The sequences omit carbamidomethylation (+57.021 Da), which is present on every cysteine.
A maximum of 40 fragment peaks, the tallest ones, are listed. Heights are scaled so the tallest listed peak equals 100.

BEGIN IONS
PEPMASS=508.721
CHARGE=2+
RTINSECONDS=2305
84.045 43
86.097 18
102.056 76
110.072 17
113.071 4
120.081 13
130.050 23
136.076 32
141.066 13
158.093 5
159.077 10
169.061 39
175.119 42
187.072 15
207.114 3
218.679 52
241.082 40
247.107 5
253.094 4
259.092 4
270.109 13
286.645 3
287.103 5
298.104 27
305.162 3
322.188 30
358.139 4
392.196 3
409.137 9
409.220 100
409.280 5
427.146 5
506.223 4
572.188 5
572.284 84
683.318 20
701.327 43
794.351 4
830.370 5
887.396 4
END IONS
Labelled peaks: 84.05 = imm. E-18, 102.06 = a1, 120.08 = imm. F, 136.08 = imm. Y, 158.09 = y1-17, 159.08 = a2, 169.06 = b2-18, 175.12 = y1, 187.07 = b2, 241.08 = int EE-18, 259.09 = int EE, 286.65 = y4^2+, 298.10 = b3-18, 305.16 = y2-17, 322.19 = y2, 392.20 = y3-17, 409.22 = y3, 427.15 = b4-18, 572.28 = y4, 683.32 = y5-18, 701.33 = y5, 830.37 = y6, 887.40 = y7
Assignment: EGEEYSFR
P(correct): 99%
PTMs: none; Chemical formula: C44H61N11O17; Calculated mass: 1015.4247 Da; Share of listed intensity explained: 77%; Cleavages seen: 7 of 7; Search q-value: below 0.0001; From protein: Bent, isoform F (bt, D1YSG0); Protein's organism: Drosophila melanogaster; Observed mass: 1015.427 Da; Residues whose order the peaks leave open: none

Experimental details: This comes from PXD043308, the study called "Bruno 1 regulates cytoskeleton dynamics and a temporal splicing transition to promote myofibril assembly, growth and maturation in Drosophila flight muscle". The sample material stems from Drosophila melanogaster. Dissected flight muscle (30 flies per sample) processed with iST kit (trypsin); peptides separated on 25 cm C18 nanoLC column, 100 min gradient; Q Exactive HF, data-dependent top-10 acquisition, label-free. Conditions of this sample: material: flight muscle. Proteolysis: trypsin. The measurements used Q Exactive HF as the mass spectrometer and HCD for fragmentation.